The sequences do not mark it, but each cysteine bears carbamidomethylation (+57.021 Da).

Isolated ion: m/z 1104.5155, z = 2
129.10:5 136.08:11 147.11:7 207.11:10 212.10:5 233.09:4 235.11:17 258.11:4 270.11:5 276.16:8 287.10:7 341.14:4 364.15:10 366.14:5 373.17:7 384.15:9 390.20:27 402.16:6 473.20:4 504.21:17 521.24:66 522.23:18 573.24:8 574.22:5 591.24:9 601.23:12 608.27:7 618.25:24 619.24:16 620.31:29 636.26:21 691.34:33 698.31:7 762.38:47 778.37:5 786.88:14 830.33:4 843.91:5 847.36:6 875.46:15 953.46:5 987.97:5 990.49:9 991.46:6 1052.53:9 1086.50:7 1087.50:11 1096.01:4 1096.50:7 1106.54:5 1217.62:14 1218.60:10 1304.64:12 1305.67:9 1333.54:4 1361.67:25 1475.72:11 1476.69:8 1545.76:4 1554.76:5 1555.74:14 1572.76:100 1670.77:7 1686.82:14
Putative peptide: YAEGTNPNGSINDIAAVMNEK
Estimated confidence: near certain
Alternative assignments: none
Modified residues: none
Formula: C92H146N26O35S
Error: -0.0 ppm
Neutral mass: 2207.016 Da
Order not shown by the fragments: Y1-A2, G4-T5, I11-N12
Fragment annotation: 1572.76 is y15, 521.24 is y4, 762.38 is y7, 691.34 is y6, 620.31 is y5, 390.20 is y3, 1361.67 is y13, 618.25 is b6-H2O, 636.26 is b6, 235.11 is b2, 504.21 is b5-H2O, 875.46 is y8, 786.88 is y15(2+), 1555.74 is y15-NH3, 1217.62 is y11, 1686.82 is y16, 1304.64 is y12, 136.08 is imm Y, 1475.72 is y14, 1087.50 is y10-NH3, 207.11 is a2, 364.15 is b3, 990.49 is y9, 276.16 is y2, 608.27 is a6, 1670.77 is b17-NH3, 147.11 is y1, 373.17 is y3-NH3, 402.16 is internal EGTN, 847.36 is b8, 778.37 is y15-NH3(2+), 212.10 is internal NP, 1554.76 is y15-H2O, 129.10 is y1-H2O, 843.91 is y16(2+), 258.11 is internal AEG, 830.33 is b8-NH3, 1096.01 is precursor-NH3(2+)

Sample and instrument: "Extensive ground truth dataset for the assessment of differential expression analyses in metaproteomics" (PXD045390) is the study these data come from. Proteins were digested with trypsin. How were the spectra acquired? On Orbitrap Exploris 480, using HCD.